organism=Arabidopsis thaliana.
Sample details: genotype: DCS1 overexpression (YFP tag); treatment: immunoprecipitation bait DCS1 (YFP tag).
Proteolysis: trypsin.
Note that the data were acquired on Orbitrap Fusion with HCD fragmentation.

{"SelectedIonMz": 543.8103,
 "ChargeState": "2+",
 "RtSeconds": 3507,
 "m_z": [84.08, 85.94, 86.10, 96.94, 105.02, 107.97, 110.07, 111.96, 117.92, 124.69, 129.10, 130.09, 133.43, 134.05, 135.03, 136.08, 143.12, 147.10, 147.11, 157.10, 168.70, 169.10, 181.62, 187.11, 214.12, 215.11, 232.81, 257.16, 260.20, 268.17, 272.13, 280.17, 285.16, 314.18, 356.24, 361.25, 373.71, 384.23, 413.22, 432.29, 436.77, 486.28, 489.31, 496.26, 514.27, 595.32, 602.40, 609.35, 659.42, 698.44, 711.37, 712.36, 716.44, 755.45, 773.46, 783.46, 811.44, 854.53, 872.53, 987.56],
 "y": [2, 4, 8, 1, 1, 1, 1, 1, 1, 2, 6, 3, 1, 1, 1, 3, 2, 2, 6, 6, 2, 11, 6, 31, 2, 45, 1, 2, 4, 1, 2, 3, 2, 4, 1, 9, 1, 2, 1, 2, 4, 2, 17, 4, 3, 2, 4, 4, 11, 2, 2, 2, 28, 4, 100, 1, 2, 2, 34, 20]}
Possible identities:
1. VDVGGGIGATLK (0.99)
Formula: C47H83N13O16
Precursor mass error: -1.9 ppm
Share of listed intensity explained: 82%
Observed mass: 1085.606 Da
Cleavage: one end was not made by the enzyme
Order not shown by the fragments: none
Fragment annotation: {"773.46": "y9", "215.11": "b2", "872.53": "y10", "187.11": "a2", "716.44": "y8", "987.56": "y11", "489.31": "y5", "659.42": "y7", "361.25": "y3", "86.10": "Imm-L/I", "129.10": "y1-H2O", "147.11": "y1", "157.10": "VG internal", "314.18": "b3", "436.77": "y10²⁺", "602.40": "y6", "755.45": "y9-H2O", "260.20": "y2", "130.09": "y1-NH3", "432.29": "y4", "285.16": "GGGI internal", "84.08": "Imm-K-NH3", "272.13": "DVG internal", "214.12": "VGG internal", "698.44": "y8-H2O", "854.53": "y10-H2O"}